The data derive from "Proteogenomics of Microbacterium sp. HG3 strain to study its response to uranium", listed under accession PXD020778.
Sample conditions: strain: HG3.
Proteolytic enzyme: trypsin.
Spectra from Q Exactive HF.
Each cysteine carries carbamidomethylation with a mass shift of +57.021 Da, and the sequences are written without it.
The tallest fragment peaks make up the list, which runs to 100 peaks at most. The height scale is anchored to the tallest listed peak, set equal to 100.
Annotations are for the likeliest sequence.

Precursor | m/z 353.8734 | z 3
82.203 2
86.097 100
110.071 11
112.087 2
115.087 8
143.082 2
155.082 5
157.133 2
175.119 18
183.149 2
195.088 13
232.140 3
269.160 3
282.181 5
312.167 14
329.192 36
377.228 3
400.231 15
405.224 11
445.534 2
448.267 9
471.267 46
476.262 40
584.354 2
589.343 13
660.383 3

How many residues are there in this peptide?
The peptide has 11 residues.

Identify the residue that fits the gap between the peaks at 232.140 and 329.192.
The two peaks differ by 97.052; this matches proline (P), residue mass 97.053.

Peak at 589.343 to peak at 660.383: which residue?
The match is alanine (A): gap 71.040, residue mass 71.037.

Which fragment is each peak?
- imm(L/I), 86.097
- imm(H), 110.071
- imm(R-17), 112.087
- internal-AA-28, 115.087
- internal-AA, 143.082
- internal-GP, 155.082
- y(1), 175.119
- b(2), 195.088
- y(2), 232.140
- internal-PIA, 282.181
- y(3)-17, 312.167
- y(3), 329.192
- a(4), 377.228
- y(4), 400.231
- b(4), 405.224
- a(5), 448.267
- y(5), 471.267
- b(5), 476.262
- y(6), 584.354
- b(6), 589.343
- b(7), 660.383

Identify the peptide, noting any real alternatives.
  HGPIAIAAPGR (good)
  HGPLAIAAPGR (speculative)

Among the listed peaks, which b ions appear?
b2, b4, b5, b6 and b7.

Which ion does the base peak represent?
The ion imm(L/I) accounts for m/z 86.097: the immonium ion of leucine or isoleucine.

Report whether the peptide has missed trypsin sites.
There are none.

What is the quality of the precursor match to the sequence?
That is an error of -0.1 ppm, since the calculated m/z is 353.8734.